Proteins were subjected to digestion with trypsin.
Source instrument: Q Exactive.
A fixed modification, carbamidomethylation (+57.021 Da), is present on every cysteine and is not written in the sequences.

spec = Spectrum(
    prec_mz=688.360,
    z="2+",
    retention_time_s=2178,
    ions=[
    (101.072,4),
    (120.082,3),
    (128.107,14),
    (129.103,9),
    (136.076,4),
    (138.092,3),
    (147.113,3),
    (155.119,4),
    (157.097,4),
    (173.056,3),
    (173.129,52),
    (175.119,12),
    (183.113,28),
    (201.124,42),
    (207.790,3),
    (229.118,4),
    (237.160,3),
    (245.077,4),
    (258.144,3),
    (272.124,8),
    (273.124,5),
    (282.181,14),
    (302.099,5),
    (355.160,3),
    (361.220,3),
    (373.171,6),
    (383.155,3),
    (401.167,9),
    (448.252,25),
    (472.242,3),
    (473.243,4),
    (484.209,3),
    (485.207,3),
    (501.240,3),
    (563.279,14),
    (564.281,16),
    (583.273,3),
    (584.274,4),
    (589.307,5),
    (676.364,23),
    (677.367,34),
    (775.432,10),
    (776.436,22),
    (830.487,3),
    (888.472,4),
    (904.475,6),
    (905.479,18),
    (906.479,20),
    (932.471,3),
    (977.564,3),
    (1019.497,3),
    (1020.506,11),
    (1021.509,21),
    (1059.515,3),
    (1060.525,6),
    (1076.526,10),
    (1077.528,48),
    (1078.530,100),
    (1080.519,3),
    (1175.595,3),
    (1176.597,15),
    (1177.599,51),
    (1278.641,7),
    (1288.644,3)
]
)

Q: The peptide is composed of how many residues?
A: Number of residues: 13.

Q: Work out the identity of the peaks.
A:
173.129: a2
175.119: y1
183.113: b2-H2O
201.124: b2
258.144: int(TVG)
272.124: int(VGD)
282.181: b3-H2O
302.099: int(GDE)
361.220: y3
373.171: int(TVGD)
401.167: int(VGDE)
448.252: y4
472.242: b5
563.279: y5
583.273: b6-H2O
676.364: y6
775.432: y7
904.475: y8
1019.497: y9
1076.526: y10
1175.595: y11

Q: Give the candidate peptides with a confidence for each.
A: VTVGDEVLDSSVR, probability 99%